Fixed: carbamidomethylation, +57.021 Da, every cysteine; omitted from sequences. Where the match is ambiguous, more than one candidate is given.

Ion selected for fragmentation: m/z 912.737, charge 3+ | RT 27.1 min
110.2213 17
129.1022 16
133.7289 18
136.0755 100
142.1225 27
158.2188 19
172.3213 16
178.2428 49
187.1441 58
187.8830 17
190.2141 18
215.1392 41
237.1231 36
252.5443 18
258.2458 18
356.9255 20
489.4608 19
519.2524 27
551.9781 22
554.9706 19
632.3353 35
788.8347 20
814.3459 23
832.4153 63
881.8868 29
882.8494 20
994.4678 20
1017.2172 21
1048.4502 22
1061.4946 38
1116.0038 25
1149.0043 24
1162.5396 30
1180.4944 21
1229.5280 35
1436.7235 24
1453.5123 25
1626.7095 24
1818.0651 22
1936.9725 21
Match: LTYSINAM(+15.99)HNHM(+15.99)ETNDAEITNER (90%)
Elemental formula: C111H174N34O43S2
Cleavages seen: 6 of 22
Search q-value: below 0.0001
Measured neutral mass: 2735.189 Da
Peak annotations: 136.0755 = Y immonium | 187.1441 = a2 | 215.1392 = b2 | 519.2524 = y4 | 632.3353 = y5 | 832.4153 = y7 | 1061.4946 = y9 | 1162.5396 = y10

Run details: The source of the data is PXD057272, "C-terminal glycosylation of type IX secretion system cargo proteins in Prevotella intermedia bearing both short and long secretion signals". The specimen is from Prevotella intermedia ATCC 25611 = DSM 20706. The sample: strain: ATCC 25611; medium: brain-heart infusion and tryptic soy broth with hemin, vitamin K and cysteine; time: 24 h growth. The peptides result from digestion with trypsin. Mass spectrometer used: Orbitrap Fusion Lumos.